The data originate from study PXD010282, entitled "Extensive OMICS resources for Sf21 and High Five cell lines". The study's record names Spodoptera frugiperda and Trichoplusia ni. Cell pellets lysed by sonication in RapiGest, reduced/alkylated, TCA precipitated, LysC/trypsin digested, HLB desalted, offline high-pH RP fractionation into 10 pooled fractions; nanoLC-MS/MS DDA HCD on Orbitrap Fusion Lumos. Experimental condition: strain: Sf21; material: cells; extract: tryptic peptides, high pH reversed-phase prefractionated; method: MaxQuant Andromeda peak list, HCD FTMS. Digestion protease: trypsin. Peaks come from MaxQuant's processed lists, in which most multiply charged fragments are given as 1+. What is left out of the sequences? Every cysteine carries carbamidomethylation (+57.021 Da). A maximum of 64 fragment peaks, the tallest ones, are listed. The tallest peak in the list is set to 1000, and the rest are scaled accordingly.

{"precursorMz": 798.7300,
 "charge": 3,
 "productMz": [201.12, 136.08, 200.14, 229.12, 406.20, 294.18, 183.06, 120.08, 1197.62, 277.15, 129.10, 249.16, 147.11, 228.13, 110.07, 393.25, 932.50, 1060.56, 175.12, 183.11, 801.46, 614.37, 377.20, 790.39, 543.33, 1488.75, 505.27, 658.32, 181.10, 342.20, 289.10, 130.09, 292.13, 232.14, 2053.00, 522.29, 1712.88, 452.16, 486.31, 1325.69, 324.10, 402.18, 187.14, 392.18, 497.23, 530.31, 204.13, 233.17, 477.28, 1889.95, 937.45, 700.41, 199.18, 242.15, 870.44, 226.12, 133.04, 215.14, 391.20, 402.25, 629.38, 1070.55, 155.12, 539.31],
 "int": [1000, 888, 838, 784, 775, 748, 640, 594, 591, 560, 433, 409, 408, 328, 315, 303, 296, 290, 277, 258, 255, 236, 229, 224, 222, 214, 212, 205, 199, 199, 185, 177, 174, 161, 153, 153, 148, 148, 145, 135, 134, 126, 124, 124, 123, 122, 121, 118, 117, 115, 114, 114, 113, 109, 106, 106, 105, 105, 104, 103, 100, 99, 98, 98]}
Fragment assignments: 175.12 -> y(1) +R, 232.14 -> y(2) +G, 402.25 -> y(4) +AV, 530.31 -> y(5) +Q, 629.38 -> y(6) +V, 700.41 -> y(7) +A, 801.46 -> y(8) +T, 932.50 -> y(9) +M, 1060.56 -> y(10) +Q, 1197.62 -> y(11) +H, 1325.69 -> y(12) +Q, 1488.75 -> y(13) +Y, 1889.95 -> y(16) +CQI, 2053.00 -> y(17) +Y, 229.12 -> b(2) +DL, 342.20 -> b(3) +I, 505.27 -> b(4) +Y, 1712.88 -> y(15)-NH3, 201.12 -> a(2), 477.28 -> a(4), 228.13 -> internal AVG, 402.18 -> internal CQI, 452.16 -> internal YCQ, 110.07 -> immonium H, 133.04 -> immonium C(cam), 136.08 -> immonium Y
Top hit: DLIYCQIYQHQMTAVQAVGR
ID confidence: 99%
Modified residues: only the fixed ones | Theoretical neutral mass: 2393.1620 Da | Mass error: +2.6 ppm | Bonds covered: 15 of 19 | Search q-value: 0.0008 | Order not fixed by the main ion series: D1-L2, C5-I7, A17-V18